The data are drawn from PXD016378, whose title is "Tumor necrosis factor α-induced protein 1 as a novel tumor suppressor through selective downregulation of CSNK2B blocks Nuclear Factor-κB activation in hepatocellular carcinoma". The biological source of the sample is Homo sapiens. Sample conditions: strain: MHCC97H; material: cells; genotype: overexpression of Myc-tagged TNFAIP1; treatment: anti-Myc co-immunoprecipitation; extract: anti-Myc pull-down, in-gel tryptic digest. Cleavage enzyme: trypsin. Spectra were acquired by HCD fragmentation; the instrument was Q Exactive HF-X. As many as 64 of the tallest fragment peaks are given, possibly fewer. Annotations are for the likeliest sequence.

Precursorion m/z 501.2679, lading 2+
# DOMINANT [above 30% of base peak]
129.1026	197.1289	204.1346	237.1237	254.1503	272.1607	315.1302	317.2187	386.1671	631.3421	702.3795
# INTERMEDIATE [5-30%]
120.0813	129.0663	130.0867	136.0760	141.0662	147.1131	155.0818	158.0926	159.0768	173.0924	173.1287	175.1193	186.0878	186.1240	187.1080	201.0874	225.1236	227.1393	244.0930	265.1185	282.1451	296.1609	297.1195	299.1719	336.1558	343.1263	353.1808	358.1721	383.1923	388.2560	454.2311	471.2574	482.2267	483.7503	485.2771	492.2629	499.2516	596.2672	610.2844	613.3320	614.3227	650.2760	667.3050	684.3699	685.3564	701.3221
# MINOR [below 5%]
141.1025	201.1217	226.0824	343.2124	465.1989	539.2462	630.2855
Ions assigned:
mz,ion
147.1131,y1 +K
204.1346,y2 +G
317.2187,y3 +L
388.2560,y4 +A
631.3421,y6 +EN
702.3795,y7 +A
129.1026,y1-H2O
130.0867,y1-NH3
186.1240,y2-H2O
187.1080,y2-NH3
485.2771,y5-NH3
613.3320,y6-H2O
684.3699,y7-H2O
685.3564,y7-NH3
282.1451,b2-H2O
353.1808,b3-H2O
482.2267,b4-H2O
596.2672,b5-H2O
667.3050,b6-H2O
159.0768,a1
272.1607,a2
492.2629,precursor-H2O²⁺
158.0926,int(NA-CO)
173.0924,int(AE-CO)
186.0878,int(NA)
201.0874,int(AE)
226.0824,int(EN-H2O)
244.0930,int(EN)
297.1195,int(AEN-H2O)
299.1719,int(NAL)
315.1302,int(AEN)
386.1671,int(AENA)
Best candidate: (+57.02)-EIAENALGK
Conf.: toss-up, 40%
Alternatives: E(+57.02)IAENALGK (long shot, 30%)
These differ only in where the modification sits.